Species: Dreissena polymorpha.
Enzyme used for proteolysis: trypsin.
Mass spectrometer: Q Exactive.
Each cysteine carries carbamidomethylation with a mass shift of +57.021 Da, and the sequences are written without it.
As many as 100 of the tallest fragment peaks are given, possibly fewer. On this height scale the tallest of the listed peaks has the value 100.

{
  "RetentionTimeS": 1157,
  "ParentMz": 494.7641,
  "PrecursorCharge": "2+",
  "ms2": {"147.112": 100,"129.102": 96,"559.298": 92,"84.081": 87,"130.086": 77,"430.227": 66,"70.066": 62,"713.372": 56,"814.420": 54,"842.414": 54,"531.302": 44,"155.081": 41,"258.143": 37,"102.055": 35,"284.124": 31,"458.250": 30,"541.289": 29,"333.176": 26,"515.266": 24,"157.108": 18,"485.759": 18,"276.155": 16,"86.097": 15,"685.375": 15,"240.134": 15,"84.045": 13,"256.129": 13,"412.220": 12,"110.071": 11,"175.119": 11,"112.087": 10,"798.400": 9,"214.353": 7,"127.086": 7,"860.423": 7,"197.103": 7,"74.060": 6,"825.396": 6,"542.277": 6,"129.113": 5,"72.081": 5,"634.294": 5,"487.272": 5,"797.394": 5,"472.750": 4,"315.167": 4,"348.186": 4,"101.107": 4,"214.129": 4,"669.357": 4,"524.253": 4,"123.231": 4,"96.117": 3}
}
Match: RGPFTPGEK
Chance of being right: 99%
PTMs: none | Monoisotopic mass: 987.5138 Da | Intensity explained: 87% | Bond coverage: 6 of 8 | Protein: Succinate dehydrogenase [ubiquinone] cytochrome b small subunit (DPMN_165783, A0A9D4ITK5) | Location: 57-65 | Protein's organism: Dreissena polymorpha | Order taken from the database: R1-G2, P3-F4
What each peak is:
m/z 147.112: y1
m/z 276.155: y2
m/z 333.176: y3
m/z 430.227: y4
m/z 214.129: b2
m/z 458.250: b4
m/z 559.298: b5
m/z 713.372: b7
m/z 842.414: b8
m/z 129.102: y1-18
m/z 130.086: y1-17
m/z 258.143: y2-18
m/z 315.167: y3-18
m/z 412.220: y4-18
m/z 197.103: b2-17
m/z 541.289: b5-18
m/z 348.186: b7-18^2+
m/z 129.113: a1
m/z 531.302: a5
m/z 685.375: a7
m/z 814.420: a8
m/z 485.759: precursor-18^2+
m/z 127.086: int(GP-28)
m/z 155.081: int(GP)
m/z 256.129: int(TPG)
m/z 284.124: int(PGE)
m/z 70.066: imm P
m/z 74.060: imm T
m/z 84.045: imm E-18
m/z 84.081: imm K-17
m/z 101.107: imm K
m/z 102.055: imm E
m/z 112.087: imm R-17